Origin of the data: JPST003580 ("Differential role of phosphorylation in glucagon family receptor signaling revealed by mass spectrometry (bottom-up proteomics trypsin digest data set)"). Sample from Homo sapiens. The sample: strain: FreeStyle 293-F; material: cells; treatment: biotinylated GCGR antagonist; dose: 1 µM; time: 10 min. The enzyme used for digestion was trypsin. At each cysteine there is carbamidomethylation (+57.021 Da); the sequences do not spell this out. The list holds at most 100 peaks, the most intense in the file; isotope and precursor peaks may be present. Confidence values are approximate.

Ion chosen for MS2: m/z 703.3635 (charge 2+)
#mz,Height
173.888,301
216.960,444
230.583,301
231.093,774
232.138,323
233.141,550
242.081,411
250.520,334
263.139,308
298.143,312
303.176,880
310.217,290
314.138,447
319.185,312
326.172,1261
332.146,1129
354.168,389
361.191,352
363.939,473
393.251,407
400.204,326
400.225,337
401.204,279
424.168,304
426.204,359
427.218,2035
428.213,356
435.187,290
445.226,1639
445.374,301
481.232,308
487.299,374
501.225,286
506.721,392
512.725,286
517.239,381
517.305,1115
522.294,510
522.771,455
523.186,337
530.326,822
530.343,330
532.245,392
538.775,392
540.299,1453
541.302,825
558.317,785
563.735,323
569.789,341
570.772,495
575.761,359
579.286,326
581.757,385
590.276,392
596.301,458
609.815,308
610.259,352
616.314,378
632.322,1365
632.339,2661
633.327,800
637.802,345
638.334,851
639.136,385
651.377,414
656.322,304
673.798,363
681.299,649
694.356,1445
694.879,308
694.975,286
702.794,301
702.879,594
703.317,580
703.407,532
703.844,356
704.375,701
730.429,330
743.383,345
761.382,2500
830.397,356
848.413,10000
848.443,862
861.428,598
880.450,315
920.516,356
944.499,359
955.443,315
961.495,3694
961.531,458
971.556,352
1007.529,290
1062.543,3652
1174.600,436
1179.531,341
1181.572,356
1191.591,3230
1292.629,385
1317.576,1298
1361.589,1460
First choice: LTETLSEDTLAGR (0.99)
Chemical formula: C58H100N16O24 | Calculated monoisotopic mass: 1404.7096 Da | Backbone bonds with an ion: 10 of 12 | Species: Homo sapiens | Order not shown by the fragments: T9-L10, G12-R13
Fragment assignments: 232.138 (y2+), 303.176 (y3+), 314.138 (int TET-H2O), 326.172 (b3-H2O+), 332.146 (int TET), 401.204 (int DTLA), 427.218 (b4-H2O+), 445.226 (b4+), 517.305 (y5+), 522.771 (y10-H2O++), 540.299 (b5-H2O+), 541.302 (b5-H2O+ 13C), 558.317 (b5+), 596.301 (y11++), 632.339 (y6+), 637.802 (y12-H2O++), 694.356 (parent-H2O++), 743.383 (y7-H2O+), 761.382 (y7+), 830.397 (y8-H2O+), 848.413 (y8+), 961.495 (y9+), 1062.543 (y10+), 1174.600 (b11+), 1191.591 (y11+), 1292.629 (y12+)